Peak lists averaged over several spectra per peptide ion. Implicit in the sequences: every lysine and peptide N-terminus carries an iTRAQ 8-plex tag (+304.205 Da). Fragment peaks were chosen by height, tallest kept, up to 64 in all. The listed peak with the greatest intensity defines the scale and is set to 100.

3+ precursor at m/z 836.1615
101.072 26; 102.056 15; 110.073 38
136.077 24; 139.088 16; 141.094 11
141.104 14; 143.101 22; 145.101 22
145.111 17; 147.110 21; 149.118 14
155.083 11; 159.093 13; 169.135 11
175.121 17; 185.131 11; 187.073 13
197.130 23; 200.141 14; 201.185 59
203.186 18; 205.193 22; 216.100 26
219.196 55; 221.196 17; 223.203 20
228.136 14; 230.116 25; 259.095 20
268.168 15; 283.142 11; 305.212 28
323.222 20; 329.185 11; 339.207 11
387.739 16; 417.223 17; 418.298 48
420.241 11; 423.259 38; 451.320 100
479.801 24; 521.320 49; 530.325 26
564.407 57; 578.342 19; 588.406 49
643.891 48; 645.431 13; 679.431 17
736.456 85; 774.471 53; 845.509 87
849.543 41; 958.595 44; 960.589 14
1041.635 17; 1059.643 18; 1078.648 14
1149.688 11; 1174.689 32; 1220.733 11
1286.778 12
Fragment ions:
101.072  imm. Q
102.056  imm. E
185.131  internal-AL
187.073  internal-GE
200.141  internal-NI-CO
216.100  internal-TN
228.136  internal-NI
230.116  internal-TQ
305.212  tag ion
329.185  internal-LTN
418.298  b1
451.320  y1
564.407  y2
588.406  b3
645.431  b4
679.431  y3
736.456  y4
774.471  b5
845.509  b6
849.543  y5
958.595  b7
1041.635  b8-H2O
1059.643  b8
1078.648  y7
1149.688  y8
1220.733  y9
1286.778  b10
Candidate: LAVGEALTNIAATQIGDIK
Estimated confidence: 99%
Mods: only the fixed ones | Chemical formula: C97[13C]14H192N28[15N]2O34 | Explained intensity: 51% | Bond coverage: 15 of 18 | From protein: Phosphoribosylformylglycinamidine synthase (purL, P15254) | Organism: Escherichia coli

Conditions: Sample origin: Escherichia coli. Fragmentation | HCD.